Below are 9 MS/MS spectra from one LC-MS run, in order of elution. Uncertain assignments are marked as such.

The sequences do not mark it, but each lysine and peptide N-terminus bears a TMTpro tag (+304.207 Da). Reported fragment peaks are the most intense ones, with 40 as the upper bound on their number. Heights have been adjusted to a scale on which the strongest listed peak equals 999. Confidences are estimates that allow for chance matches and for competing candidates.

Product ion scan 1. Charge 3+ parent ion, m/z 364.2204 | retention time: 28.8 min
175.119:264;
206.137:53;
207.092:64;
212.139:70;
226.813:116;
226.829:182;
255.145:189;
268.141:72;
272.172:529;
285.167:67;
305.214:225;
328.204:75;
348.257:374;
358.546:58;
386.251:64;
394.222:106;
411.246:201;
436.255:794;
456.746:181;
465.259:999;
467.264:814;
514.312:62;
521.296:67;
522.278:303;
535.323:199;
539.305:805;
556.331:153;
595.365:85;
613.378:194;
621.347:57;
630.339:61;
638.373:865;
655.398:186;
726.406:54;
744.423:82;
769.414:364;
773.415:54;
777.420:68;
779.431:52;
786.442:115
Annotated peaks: 175.119: y1 | 255.145: y2-NH3 | 272.172: y2 | 285.167: GAR internal | 305.214: intact tag | 328.204: y6++ | 358.546: p-NH3+++ | 436.255: b1 | 638.373: y6-NH3 | 655.398: y6
Candidates, best first:
- MGARVPR, probability 0.35
- something else, probability 0.65
Precursor neutral mass: 1089.639 Da

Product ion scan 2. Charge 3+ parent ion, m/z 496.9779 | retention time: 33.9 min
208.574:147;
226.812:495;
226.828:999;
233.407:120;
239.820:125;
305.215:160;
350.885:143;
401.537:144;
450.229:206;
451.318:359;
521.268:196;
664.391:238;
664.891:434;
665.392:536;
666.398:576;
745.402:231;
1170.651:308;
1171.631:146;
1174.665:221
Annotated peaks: no ion series assigned
Candidates, best first: unknown
Precursor neutral mass: 1487.912 Da

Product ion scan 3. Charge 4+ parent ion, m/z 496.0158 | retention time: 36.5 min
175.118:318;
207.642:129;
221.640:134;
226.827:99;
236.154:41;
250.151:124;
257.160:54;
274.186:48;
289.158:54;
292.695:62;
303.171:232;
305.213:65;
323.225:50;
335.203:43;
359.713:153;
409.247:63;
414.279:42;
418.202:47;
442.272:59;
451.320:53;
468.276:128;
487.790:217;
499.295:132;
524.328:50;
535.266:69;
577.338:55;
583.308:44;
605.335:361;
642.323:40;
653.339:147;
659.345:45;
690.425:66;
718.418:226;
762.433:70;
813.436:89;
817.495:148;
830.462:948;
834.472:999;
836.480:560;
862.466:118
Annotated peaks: no ion series assigned
Candidates, best first: none found
Precursor neutral mass: 1980.034 Da

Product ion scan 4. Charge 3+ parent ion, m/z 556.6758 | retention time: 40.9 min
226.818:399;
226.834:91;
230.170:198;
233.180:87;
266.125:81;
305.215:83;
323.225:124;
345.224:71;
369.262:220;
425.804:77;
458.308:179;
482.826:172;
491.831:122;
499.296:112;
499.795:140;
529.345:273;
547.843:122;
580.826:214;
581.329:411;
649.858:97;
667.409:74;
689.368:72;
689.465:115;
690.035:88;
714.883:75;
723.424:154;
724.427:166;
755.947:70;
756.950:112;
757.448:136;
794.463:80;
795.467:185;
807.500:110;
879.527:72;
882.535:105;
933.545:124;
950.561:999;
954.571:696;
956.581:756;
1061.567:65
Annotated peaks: no ion series assigned
Candidates, best first: no confident match
Precursor neutral mass: 1667.006 Da

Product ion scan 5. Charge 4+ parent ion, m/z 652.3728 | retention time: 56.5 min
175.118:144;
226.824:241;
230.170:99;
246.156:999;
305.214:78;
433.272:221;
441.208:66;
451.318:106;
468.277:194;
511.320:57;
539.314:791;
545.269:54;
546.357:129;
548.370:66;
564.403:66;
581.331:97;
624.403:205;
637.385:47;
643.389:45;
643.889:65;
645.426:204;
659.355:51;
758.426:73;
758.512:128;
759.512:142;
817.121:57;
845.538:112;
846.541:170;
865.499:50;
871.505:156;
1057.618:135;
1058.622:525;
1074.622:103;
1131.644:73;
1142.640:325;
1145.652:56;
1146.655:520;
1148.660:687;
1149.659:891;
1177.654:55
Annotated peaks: no ion series assigned
Candidates, best first: no reliable match
Precursor neutral mass: 2605.462 Da
Several fragments fit a peptide of similar m/z: QLVLSPDAR [z=2] - 175.118: y1 | 246.156: y2 | 545.269: y5 | 546.357: b2 | 645.426: b3 | 758.512: b4 | 845.538: b5 | 1057.618: b7

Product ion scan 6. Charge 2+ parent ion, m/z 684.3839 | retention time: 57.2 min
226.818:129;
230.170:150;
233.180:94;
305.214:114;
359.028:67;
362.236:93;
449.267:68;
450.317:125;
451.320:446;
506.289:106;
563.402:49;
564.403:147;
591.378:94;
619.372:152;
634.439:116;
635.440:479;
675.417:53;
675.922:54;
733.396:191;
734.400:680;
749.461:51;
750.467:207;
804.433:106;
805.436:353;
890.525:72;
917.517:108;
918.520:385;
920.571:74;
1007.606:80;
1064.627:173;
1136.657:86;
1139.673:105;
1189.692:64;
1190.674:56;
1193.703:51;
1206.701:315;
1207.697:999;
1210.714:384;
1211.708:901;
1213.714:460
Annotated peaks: 305.214: intact tag
Candidates, best first:
- NYLIEAANR, probability 0.60
- something else, probability 0.40
Precursor neutral mass: 1366.753 Da
Another precursor seems to contribute: GSGIDALK [z=2] - 449.267: b2 | 451.320: y1 | 506.289: b3 | 564.403: y2 | 619.372: b4 | 635.440: y3 | 734.400: b5 | 750.467: y4 | 805.436: b6 | 918.520: b7 | 920.571: y6 | 1007.606: y7

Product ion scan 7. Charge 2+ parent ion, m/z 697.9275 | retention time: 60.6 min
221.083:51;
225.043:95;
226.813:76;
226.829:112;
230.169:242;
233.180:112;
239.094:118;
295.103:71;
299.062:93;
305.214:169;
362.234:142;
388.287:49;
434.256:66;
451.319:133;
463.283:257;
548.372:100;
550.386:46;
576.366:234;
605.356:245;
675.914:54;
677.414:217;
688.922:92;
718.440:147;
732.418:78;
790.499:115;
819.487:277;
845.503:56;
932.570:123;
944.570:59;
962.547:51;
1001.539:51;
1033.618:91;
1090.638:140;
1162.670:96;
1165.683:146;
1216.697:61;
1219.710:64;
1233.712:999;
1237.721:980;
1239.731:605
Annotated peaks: 305.214: intact tag | 362.234: b1 | 451.319: y1 | 463.283: b2 | 548.372: a3 | 576.366: b3 | 688.922: p-H2O++ | 819.487: y5 | 932.570: y6 | 1033.618: y7
Candidates, best first:
- GTLPSPSK, probability 0.65
- something else, probability 0.35
Precursor neutral mass: 1393.840 Da

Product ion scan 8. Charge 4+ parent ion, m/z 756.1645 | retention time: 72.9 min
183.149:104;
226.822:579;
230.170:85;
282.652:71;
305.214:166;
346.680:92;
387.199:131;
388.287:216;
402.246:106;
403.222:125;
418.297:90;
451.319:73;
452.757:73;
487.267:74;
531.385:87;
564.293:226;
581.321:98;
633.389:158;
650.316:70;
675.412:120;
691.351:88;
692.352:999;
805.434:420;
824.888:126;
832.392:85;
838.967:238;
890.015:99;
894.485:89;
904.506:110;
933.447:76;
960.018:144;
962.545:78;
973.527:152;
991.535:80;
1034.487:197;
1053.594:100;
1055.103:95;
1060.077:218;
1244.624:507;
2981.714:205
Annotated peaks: no ion series assigned
Candidates, best first: unidentified
Precursor neutral mass: 3020.629 Da

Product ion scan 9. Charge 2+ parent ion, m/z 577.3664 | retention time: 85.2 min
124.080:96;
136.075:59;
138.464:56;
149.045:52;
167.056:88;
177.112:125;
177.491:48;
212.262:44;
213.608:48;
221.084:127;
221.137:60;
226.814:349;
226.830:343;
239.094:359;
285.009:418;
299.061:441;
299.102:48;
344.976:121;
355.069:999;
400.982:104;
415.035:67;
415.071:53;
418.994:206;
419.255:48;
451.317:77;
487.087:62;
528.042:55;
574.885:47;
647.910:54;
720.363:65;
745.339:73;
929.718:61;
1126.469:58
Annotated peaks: no ion series assigned
Candidates, best first: no peptide assigned
Precursor neutral mass: 1152.718 Da

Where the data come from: The sample was taken from Bdellovibrio bacteriovorus HD100. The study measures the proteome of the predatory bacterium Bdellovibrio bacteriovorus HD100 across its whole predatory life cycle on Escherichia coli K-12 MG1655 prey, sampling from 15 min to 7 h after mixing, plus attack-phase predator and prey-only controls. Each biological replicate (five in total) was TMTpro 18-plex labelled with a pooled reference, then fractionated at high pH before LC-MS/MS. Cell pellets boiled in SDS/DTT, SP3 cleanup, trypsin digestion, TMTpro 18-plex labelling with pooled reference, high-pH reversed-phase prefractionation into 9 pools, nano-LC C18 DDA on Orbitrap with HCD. Sample conditions: strain: HD100 and K-12 MG1655; material: cell pellet; genotype: wild type; medium: Ca/HEPES buffer. enzyme=trypsin. Data acquired on Orbitrap Fusion Lumos.